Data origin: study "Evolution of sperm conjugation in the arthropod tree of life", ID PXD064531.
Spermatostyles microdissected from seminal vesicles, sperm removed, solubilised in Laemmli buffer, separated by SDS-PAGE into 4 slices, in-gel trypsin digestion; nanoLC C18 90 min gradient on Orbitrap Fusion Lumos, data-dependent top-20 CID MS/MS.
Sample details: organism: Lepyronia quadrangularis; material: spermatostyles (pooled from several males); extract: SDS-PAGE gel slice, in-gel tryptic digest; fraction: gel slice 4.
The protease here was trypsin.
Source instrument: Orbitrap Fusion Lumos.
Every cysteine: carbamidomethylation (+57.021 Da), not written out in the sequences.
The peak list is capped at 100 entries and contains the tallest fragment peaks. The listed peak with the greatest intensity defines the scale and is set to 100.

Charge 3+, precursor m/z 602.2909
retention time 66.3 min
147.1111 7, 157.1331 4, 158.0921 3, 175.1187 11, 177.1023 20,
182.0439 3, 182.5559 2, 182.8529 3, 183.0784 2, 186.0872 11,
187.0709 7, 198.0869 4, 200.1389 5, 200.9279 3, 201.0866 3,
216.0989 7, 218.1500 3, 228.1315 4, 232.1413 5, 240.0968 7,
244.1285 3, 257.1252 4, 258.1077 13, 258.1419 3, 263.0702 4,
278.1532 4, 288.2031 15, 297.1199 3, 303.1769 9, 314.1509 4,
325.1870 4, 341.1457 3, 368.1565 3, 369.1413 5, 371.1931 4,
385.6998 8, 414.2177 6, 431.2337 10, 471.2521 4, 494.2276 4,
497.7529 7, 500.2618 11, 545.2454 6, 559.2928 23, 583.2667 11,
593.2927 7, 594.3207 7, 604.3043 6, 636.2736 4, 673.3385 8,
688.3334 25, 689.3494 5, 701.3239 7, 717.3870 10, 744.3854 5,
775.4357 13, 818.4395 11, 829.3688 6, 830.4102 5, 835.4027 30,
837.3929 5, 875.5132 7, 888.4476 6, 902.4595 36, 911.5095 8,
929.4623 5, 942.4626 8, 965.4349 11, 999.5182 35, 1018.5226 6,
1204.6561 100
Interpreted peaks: y1 175.1187, y2 232.1413, y3 303.1769, y4 431.2337, y5 559.2928, y6 688.3334, y7 835.4027, b2 187.0709, b3 258.1077, b4 371.1931, y1-NH3 158.0921, b3-H2O 240.0968, int. GAS-H2O 198.0869, int. GAS 216.0989, int. QGA 257.1252
Possible peptides: {"ADALQQGASQFEQQAGR": "99%"}
Chemical formula: C74H117N25O28
Mass error: +0.5 ppm
Intensity explained: 25%
Cleavages seen: 10 of 16
Stretches of unproven order: A1-D2, Q5-Q10